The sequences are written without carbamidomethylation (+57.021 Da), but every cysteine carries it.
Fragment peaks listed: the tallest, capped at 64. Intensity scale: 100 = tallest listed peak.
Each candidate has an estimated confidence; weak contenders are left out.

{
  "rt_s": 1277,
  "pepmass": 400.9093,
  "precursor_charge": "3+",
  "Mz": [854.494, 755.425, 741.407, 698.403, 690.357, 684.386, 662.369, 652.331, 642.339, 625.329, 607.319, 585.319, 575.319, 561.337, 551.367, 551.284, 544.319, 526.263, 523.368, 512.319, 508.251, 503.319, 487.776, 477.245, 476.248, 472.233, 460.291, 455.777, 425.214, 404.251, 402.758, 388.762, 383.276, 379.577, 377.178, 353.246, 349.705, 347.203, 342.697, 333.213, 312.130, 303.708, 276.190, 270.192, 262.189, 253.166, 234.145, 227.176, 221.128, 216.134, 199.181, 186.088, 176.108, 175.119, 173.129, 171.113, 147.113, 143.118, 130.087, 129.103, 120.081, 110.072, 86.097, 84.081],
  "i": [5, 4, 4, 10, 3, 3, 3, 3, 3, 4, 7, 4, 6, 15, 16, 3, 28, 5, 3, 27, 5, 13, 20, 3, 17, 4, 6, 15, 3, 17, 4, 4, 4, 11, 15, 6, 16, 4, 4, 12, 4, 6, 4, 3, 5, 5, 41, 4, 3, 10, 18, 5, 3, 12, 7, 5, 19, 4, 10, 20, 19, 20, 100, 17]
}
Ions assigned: 84.081 immonium K-NH3, 86.097 immonium L/I, 129.103 y1-H2O, 130.087 y1-NH3, 143.118 internal-VA-CO, 147.113 y1, 171.113 internal-VA, 199.181 a2, 216.134 y2-H2O, 227.176 b2, 234.145 y2, 270.192 internal-LR, 276.190 b5²⁺, 333.213 y3, 349.705 b6²⁺, 379.577 p-CH4SO³⁺, 383.276 b3, 404.251 y4, 455.777 y9-CH4SO²⁺, 472.233 internal-RPAM[Oxidation], 487.776 y9²⁺, 503.319 y5, 512.319 y10-CH4SO²⁺, 523.368 a5, 544.319 y10²⁺, 551.367 b5, 698.403 b6
Best hit: LLRPAM[Oxidation]VAVSK
Estimated confidence: 99%
Mods: oxidation on M6
Formula: C53H97N15O14S
Calculated mass: 1199.7060 Da
Precursor error: +0.0 ppm
Intensity explained: 66%
Bonds covered: 9 of 10
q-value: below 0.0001
Protein's organism: Photorhabdus laumondii
Residues the ladder does not order: P4-A5
Probable second peptide in the scan: SSHITVVVSDR (3+, m/z 400.55): 175.119 y1, 312.130 b3, 377.178 y3, 425.214 b4, 476.248 y4, 526.263 b5, 575.319 y5, 625.329 b6

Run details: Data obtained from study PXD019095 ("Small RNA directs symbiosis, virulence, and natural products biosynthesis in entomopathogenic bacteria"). The sample is from Photorhabdus laumondii. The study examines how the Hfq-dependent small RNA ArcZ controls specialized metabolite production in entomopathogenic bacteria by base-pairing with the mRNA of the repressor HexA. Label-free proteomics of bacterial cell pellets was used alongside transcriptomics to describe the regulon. The digest was prepared with trypsin. The instrument used was Q Exactive.